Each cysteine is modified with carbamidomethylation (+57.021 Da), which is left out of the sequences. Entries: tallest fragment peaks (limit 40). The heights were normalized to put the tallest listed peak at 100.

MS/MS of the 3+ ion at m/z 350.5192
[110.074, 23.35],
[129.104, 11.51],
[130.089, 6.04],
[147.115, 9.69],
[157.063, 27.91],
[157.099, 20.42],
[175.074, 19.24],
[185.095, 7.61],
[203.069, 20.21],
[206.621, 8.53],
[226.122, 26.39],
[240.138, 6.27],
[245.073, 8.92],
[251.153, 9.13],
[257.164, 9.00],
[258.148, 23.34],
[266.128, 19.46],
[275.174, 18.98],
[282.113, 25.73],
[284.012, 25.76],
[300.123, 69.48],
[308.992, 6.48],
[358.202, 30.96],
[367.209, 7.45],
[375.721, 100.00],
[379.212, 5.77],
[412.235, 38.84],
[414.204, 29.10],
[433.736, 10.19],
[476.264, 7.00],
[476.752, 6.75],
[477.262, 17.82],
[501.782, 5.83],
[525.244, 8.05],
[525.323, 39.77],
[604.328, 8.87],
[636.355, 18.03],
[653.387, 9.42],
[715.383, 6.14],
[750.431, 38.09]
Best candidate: PSDPQLHQK
P(correct): 99%
Modified residues: none
Formula: C45H72N14O15
Calculated monoisotopic mass: 1048.5302 Da
Matched intensity: 77%
Precursor neutral mass: 1048.536 Da
Peak assignments: 110.074 is immonium H, 129.104 is y_1-H2O, 130.089 is y_1-NH3, 147.115 is y_1, 157.099 is a_2, 175.074 is internal SD-CO, 185.095 is b_2, 203.069 is internal SD, 206.621 is y_3 2+, 226.122 is internal PQ, 251.153 is internal LH, 257.164 is y_2-H2O, 258.148 is y_2-NH3, 266.128 is internal HQ, 275.174 is y_2, 282.113 is b_3-H2O, 300.123 is b_3, 367.209 is y_6-NH3 2+, 375.721 is y_6 2+, 379.212 is internal QLH, 412.235 is y_3, 476.264 is internal PQLH, 476.752 is y_8 2+, 525.323 is y_4, 604.328 is internal PQLHQ, 636.355 is y_5-NH3, 653.387 is y_5, 750.431 is y_6

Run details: Species of origin: Homo sapiens. Fragmentation was done with HCD.